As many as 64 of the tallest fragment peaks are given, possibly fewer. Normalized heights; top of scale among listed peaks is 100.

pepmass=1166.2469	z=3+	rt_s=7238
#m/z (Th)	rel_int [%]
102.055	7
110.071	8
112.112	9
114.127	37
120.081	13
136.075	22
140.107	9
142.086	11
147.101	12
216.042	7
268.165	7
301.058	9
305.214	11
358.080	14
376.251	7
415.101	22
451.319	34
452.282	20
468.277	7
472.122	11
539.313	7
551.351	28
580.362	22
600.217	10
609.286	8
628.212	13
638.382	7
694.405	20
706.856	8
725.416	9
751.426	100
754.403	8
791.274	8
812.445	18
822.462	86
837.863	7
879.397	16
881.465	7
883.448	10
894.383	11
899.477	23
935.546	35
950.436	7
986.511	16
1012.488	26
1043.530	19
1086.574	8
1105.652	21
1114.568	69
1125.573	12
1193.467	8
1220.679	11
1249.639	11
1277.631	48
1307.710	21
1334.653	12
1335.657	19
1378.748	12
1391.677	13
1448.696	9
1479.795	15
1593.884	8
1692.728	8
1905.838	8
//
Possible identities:
  [+304.2071]-FVSSSSSGAYGGGY[+79.9663]GGVLTASDGLLAGNEK[+304.2071] (prob. 0.98)
Precursor mass error: +3.8 ppm | Share of listed intensity explained: 74% | Cleavages seen: 24 of 29 | Neutral mass: 3495.719 Da | Order taken from the database: Y14-L18, G23-L24
Peak annotations: 102.055 is immonium E, 120.081 is immonium F, 136.075 is immonium Y, 216.042 is immonium Y(ph), 301.058 is int. GY[+79.9663], 305.214 is tag ion, 358.080 is int. GGY[+79.9663], 415.101 is int. GGGY[+79.9663], 451.319 is y1, 452.282 is b1, 468.277 is y6++, 551.351 is b2, 580.362 is y2, 638.382 is b3, 694.405 is y3, 725.416 is b4, 751.426 is y4, 812.445 is b5, 822.462 is y5, 881.465 is b6-H2O, 899.477 is b6, 935.546 is y6, 986.511 is b7, 1043.530 is b8, 1086.574 is a9, 1105.652 is y8, 1114.568 is b9, 1220.679 is y9, 1249.639 is a10, 1277.631 is b10, 1307.710 is y10, 1334.653 is b11, 1335.657 is b11 iso1, 1378.748 is y11, 1391.677 is b12, 1448.696 is b13, 1479.795 is y12

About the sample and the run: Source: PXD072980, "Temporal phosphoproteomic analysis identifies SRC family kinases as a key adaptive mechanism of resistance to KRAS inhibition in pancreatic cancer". Sample: Homo sapiens. Experimental condition: strain: Panc 04.03; material: pancreatic cancer cells. Proteins were subjected to digestion with trypsin. Data were collected with HCD fragmentation on Orbitrap Exploris 480.